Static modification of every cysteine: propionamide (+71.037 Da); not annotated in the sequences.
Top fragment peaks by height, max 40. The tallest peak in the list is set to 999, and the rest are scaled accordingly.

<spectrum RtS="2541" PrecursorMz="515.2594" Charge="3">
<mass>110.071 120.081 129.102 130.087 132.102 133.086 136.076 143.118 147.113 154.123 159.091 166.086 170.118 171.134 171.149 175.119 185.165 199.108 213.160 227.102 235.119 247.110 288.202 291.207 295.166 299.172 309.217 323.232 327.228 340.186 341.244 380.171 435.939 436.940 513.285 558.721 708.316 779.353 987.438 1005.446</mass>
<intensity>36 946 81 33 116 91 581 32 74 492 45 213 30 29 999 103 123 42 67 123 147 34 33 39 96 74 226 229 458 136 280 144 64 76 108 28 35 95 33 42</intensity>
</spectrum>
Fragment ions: y_1 at 166.086 | b_2 at 235.119 | b_5 at 708.316 | b_6 at 779.353 | b_8 at 1005.446 | b_3-18 at 380.171 | b_8-18 at 987.438 | int(PEL) at 340.186 | immonium H at 110.071 | immonium F at 120.081 | immonium Y at 136.076
Proposed peptides:
* HPYFYAPELLFF	leaning

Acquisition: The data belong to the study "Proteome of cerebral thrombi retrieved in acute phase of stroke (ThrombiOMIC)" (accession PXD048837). Sample species: Homo sapiens. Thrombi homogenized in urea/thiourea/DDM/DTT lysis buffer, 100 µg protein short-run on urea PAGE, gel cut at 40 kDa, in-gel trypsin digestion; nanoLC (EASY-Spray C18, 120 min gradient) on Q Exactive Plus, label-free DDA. Recorded for this sample: material: cerebral thrombus; clinical group: acute ischemic stroke with large vessel occlusion; treatment: mechanical thrombectomy; extract: gel portion 130-40 kDa, in-gel tryptic digest. Digestion enzyme: trypsin. Fragmentation = HCD.